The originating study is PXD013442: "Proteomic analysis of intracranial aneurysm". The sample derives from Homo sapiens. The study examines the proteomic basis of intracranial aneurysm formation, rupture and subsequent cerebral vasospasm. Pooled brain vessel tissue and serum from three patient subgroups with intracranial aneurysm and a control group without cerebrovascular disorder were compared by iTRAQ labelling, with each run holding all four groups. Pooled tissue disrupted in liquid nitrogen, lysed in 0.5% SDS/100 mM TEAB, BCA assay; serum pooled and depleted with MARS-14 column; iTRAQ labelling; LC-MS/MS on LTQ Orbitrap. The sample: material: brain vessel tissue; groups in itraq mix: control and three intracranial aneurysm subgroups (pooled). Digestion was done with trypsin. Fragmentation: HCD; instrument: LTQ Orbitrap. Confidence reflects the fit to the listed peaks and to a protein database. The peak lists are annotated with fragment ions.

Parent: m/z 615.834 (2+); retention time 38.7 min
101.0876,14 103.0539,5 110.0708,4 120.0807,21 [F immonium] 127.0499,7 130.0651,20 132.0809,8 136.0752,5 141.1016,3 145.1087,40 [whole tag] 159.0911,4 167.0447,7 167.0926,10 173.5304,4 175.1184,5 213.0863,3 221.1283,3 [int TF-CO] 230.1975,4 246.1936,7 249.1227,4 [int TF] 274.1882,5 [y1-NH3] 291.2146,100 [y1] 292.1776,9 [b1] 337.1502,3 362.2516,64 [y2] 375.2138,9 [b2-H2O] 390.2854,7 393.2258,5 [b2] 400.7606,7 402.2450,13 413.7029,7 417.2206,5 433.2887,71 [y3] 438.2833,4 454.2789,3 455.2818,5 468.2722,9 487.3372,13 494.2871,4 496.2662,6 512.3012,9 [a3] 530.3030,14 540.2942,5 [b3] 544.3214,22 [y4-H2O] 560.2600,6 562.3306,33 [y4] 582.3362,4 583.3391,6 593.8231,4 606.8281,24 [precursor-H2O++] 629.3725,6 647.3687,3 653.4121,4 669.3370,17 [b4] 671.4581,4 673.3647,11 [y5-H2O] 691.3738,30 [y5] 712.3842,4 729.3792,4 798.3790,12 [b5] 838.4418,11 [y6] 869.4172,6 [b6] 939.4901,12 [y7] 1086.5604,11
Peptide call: (+144.10)-FTFEEAAK(+144.10)
Reliability: 99%
Not ruled out: nothing close
Molecular formula: C52[13C]6H87N11[15N]2O16 | Matched intensity: 66% | Bond coverage: 7 of 7 | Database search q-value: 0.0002 | Source protein: Versican core protein (VCAN, P13611) | Residues: 261-268 | Protein's organism: Homo sapiens | Order not shown by the fragments: none